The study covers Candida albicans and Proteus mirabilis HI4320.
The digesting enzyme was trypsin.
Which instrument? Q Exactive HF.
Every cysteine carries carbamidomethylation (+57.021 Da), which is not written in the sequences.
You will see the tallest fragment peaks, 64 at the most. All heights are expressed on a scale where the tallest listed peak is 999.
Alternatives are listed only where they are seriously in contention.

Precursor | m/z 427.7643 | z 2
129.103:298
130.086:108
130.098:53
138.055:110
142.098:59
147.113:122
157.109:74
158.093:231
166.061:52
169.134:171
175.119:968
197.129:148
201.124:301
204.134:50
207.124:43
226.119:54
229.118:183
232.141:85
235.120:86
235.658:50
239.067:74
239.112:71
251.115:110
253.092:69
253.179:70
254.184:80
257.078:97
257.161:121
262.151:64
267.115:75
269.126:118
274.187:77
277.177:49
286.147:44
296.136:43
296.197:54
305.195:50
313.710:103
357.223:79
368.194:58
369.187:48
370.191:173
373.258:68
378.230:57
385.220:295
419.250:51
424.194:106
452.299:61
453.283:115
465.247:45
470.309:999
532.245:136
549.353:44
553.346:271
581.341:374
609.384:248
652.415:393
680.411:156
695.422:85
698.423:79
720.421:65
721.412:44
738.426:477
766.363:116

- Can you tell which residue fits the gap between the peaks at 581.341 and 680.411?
  Gap: 99.070 | Match: valine (V) | Residue mass: 99.068

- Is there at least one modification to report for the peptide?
  The answer is no.

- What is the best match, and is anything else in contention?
  VERPVVR (very high)

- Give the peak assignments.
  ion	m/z
y1-H2O	157.109
y1-NH3	158.093
int. PV-CO	169.134
y1	175.119
int. PV	197.129
a2	201.124
b2	229.118
y4²⁺	235.658
y2-NH3	257.161
y2	274.187
int. PVV	296.197
y5-NH3²⁺	305.195
y5²⁺	313.710
a3	357.223
b3-NH3	368.194
y3	373.258
y6²⁺	378.230
b3	385.220
parent-NH3²⁺	419.250
y4-H2O	452.299
y4-NH3	453.283
b4-NH3	465.247
y4	470.309
a5	553.346
b5	581.341
y5-NH3	609.384
a6	652.415
b6	680.411
y6-NH3	738.426

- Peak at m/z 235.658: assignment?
  You are looking at y4²⁺ at m/z 235.658, which corresponds to the last 4 residues (PVVR), charge 2+.

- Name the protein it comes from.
  Glycerol kinase (glpK, B4F166, Proteus mirabilis), residues 440 to 446.

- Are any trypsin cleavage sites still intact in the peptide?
  No, none.

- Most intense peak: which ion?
  m/z 470.309: y4, the last 4 residues (PVVR), charge 1+.